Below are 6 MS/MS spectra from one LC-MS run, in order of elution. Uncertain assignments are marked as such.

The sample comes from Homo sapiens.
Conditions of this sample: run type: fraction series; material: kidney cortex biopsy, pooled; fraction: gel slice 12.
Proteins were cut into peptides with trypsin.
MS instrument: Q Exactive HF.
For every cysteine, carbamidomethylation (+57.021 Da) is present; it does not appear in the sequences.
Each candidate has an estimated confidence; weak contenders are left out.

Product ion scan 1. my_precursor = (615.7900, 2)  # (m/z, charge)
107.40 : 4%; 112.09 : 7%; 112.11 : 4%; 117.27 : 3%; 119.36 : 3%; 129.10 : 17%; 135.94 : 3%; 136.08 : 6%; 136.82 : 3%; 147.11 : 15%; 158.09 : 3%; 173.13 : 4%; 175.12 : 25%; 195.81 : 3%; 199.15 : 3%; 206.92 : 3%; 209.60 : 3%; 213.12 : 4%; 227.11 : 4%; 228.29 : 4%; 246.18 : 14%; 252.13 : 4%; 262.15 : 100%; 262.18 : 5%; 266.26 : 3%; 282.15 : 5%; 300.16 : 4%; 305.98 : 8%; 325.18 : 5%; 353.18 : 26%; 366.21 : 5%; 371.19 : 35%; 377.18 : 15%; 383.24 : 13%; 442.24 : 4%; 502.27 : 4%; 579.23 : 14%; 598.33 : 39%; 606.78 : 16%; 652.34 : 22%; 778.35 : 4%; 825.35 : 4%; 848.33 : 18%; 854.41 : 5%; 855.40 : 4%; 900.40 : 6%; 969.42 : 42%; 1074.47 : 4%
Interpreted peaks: 262.15 is y2, 969.42 is b9, 175.12 is y1, 652.34 is b6, 848.33 is y8, 606.78 is parent-18^2, 377.18 is y3, 579.23 is y5, 383.24 is b3, 112.09 is imm. R-17, 854.41 is b8, 366.21 is b3-17, 112.11 is a1, 199.15 is a2, 158.09 is y1-17
Top hit: (+26)-ISRPGDSDDSR (85%)

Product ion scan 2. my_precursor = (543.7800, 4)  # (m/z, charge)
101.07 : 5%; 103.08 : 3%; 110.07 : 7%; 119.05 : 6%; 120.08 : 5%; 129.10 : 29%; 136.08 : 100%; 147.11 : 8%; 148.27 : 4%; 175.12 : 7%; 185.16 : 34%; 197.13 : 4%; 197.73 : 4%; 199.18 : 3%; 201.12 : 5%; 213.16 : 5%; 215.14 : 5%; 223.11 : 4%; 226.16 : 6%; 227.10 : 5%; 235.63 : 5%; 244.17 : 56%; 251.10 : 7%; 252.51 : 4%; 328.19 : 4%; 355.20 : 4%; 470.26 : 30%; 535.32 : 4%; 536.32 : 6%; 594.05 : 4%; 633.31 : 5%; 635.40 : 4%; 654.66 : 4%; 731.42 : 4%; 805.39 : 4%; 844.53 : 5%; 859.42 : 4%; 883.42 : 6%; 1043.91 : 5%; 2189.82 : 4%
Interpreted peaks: 136.08 is imm. Y, 244.17 is y2, 185.16 is a2, 470.26 is y4, 129.10 is y1-18, 147.11 is y1, 251.10 is internal SY, 110.07 is imm. H, 226.16 is y2-18, 883.42 is y7, 633.31 is y5, 227.10 is internal PE, 235.63 is y4^2, 213.16 is b2, 328.19 is b3, 355.20 is y3-18, 223.11 is internal SY-28
Top hit: VLDYAYKHNLASYYPEPK with an M+1 precursor (85%)

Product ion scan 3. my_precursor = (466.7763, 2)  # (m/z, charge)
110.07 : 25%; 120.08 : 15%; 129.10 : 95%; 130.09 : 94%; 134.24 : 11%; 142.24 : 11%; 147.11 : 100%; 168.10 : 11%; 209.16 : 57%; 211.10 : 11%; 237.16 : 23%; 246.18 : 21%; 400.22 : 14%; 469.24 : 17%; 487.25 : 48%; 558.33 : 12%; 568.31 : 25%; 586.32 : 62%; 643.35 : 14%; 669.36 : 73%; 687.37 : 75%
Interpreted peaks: 147.11 is y1, 129.10 is y1-18, 130.09 is y1-17, 687.37 is b6, 669.36 is b6-18, 586.32 is b5, 209.16 is a2, 487.25 is b4, 568.31 is b5-18, 237.16 is b2, 246.18 is y2, 469.24 is b4-18, 400.22 is b3, 558.33 is a5
Top hit: (+26)-PLYSVTVK (90%)

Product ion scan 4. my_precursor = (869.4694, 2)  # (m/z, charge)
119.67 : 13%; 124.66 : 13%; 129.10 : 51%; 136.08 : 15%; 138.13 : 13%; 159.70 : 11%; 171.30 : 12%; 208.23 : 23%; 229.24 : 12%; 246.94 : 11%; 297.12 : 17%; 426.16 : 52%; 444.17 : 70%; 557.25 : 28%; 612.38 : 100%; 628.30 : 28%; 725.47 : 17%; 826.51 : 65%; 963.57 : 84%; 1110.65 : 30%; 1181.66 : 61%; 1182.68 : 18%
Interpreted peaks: 612.38 is y5, 963.57 is y8, 444.17 is b5, 826.51 is y7, 1181.66 is y10, 426.16 is b5-18, 1110.65 is y9, 557.25 is b6, 628.30 is b7, 725.47 is y6, 297.12 is b4-18
Top hit: (+26)-GGSSEIAFHTIPVIQR (40%)

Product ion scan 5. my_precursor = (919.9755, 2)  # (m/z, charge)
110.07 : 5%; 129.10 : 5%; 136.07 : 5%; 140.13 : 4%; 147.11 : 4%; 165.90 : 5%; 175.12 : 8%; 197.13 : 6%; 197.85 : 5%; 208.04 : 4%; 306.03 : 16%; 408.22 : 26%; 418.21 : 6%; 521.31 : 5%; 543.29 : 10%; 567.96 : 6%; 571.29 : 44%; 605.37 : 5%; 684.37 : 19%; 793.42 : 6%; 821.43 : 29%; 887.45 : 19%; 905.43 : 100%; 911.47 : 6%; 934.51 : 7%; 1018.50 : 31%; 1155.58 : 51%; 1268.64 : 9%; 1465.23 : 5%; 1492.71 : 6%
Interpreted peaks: 905.43 is y7, 1155.58 is y9, 571.29 is b5, 1018.50 is y8, 821.43 is b7, 408.22 is b4, 684.37 is b6, 543.29 is a5, 1268.64 is y10, 175.12 is y1, 934.51 is b8, 197.13 is b2, 418.21 is y3-17, 911.47 is parent-17^2, 136.07 is imm. Y, 110.07 is imm. H
Top hit: (+26)-LGPNYLHIPVNCPYR (90%)

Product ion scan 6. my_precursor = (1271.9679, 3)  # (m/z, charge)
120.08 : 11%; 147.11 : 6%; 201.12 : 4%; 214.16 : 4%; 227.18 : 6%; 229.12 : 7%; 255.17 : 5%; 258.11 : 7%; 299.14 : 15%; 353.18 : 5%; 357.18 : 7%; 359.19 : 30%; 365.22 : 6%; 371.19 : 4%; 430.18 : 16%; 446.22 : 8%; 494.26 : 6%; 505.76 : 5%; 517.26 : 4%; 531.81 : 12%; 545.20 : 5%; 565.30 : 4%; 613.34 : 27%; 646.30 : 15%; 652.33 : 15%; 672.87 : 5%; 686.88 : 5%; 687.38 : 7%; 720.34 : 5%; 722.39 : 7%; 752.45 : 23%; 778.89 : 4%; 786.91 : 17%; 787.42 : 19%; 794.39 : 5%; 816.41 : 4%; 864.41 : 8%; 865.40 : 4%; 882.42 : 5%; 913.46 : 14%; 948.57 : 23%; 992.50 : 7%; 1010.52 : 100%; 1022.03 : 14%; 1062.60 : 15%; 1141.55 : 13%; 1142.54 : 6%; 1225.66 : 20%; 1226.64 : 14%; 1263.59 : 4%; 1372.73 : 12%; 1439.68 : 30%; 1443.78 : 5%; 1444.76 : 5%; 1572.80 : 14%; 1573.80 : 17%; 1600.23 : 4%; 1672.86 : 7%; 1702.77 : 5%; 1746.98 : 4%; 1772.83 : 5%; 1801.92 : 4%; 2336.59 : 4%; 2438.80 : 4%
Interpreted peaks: 1010.52 is y10, 1439.68 is y14, 359.19 is y3, 613.34 is b10^2, 752.45 is b6, 948.57 is b8, 1225.66 is b10, 787.42 is b13^2 M+1, 786.91 is b13^2, 1573.80 is b13 M+1, 430.18 is internal PSNM, 1062.60 is b9, 299.14 is internal PSN, 646.30 is y6, 913.46 is y9, 1572.80 is b13, 1141.55 is y11, 1372.73 is b11, 531.81 is b9^2, 120.08 is imm. F, 446.22 is y4, 357.18 is internal VEQ, 722.39 is b12^2, 258.11 is internal EQ, 992.50 is y10-18, 687.38 is b11^2 M+1, 229.12 is internal EV, 227.18 is a2, 494.26 is internal PPGIE, 147.11 is y1, 365.22 is internal PPGI, 720.34 is y14^2, 505.76 is y10^2, 686.88 is b11^2, 1772.83 is y17, 255.17 is b2, 1443.78 is b12, 565.30 is internal PPGIEA, 816.41 is y8, 371.19 is y7-18^2, 517.26 is y5, 201.12 is internal EV-28
Top hit: (ac)-LVLNRNPVNYFAEVEQIAFDPSNMPPGIEASPDK (90%)